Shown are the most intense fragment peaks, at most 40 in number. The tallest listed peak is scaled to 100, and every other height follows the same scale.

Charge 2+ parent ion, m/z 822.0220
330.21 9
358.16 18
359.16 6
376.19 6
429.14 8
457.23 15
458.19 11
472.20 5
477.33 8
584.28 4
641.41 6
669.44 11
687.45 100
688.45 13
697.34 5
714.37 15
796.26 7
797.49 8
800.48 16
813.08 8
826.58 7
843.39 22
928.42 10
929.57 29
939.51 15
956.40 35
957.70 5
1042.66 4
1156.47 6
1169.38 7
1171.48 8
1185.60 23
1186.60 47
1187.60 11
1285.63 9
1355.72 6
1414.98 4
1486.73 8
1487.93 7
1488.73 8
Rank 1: ILIFNIEIPITK[TMT6plex]
Confidence in the match: 99%
Could also be: none in contention
Chemical formula: C77[13C]4H136N15[15N]O19; Calculated monoisotopic mass: 1642.0272 Da; Error: +1.4 ppm; Share of listed intensity explained: 58%; Bond coverage: 6 of 11; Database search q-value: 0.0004; From protein: HBS1-like protein (HBS1L, Q9Y450); Protein positions: 585-596; Organism: Homo sapiens; Measured neutral mass: 1642.029 Da
Annotated peaks: 376.19: y1; 477.33: y2; 687.45: y4; 800.48: y5; 929.57: y6; 1042.66: y7; 714.37: b6; 843.39: b7; 956.40: b8; 358.16: y1-H2O; 669.44: y4-H2O; 1285.63: y9-H2O; 584.28: b5-NH3; 697.34: b6-NH3; 939.51: b8-NH3; 813.08: precursor-H2O++; 688.45: y4 13C

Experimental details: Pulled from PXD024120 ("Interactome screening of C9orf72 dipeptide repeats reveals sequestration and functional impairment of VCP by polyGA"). Organism of origin: Homo sapiens. The digesting enzyme was trypsin. Measured on Orbitrap Fusion Lumos (CID). Fragments were measured at unit resolution, so match them within 0.5 m/z.